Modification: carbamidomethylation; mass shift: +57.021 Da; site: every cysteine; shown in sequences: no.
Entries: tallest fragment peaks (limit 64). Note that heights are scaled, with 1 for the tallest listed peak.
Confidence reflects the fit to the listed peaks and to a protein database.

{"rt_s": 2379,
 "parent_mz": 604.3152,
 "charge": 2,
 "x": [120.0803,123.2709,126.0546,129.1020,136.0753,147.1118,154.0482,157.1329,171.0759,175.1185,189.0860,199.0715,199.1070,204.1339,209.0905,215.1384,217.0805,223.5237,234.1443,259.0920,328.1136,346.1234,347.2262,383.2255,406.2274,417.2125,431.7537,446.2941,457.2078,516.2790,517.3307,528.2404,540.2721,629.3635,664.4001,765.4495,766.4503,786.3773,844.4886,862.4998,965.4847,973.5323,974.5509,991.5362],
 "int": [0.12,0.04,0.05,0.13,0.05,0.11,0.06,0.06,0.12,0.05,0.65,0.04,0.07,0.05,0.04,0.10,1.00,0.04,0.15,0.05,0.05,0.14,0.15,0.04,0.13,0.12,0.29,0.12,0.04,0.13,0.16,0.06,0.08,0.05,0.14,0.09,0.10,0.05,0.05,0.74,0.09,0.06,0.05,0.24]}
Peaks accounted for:
| m/z | ion |
|---|---|
| 120.0803 | F immonium |
| 129.1020 | y1-H2O |
| 147.1118 | y1 |
| 189.0860 | a2 |
| 199.0715 | b2-H2O |
| 199.1070 | internal PT |
| 217.0805 | b2 |
| 234.1443 | y2 |
| 259.0920 | internal EE |
| 328.1136 | b3-H2O |
| 346.1234 | b3 |
| 347.2262 | y3 |
| 383.2255 | y7++ |
| 417.2125 | internal PTFA |
| 431.7537 | y8++ |
| 446.2941 | y4 |
| 516.2790 | internal PTFAV |
| 517.3307 | y5 |
| 629.3635 | internal PTFAVL |
| 664.4001 | y6 |
| 765.4495 | y7 |
| 844.4886 | y8-H2O |
| 862.4998 | y8 |
| 973.5323 | y9-H2O |
| 991.5362 | y9 |
Candidate peptides:
#1 SEEPTFAVLSK 0.99
Mods: none
Elemental formula: C54H86N12O19
Theoretical neutral mass: 1206.6132 Da
Precursor mass error: +2.2 ppm
Explained intensity: 79%
Cleavages seen: 9 of 10
Precursor neutral mass: 1206.616 Da
Peptide ends: one end was not made by the enzyme
Order taken from the database: S1-E2

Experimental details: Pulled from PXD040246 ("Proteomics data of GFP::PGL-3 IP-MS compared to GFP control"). Material from Caenorhabditis elegans was analysed. Experimental condition: material: embryos; treatment: heat stress (26 °C); extract: GFP-Trap immunoprecipitation. Enzyme: trypsin. Data were collected with HCD fragmentation on Orbitrap Exploris 480.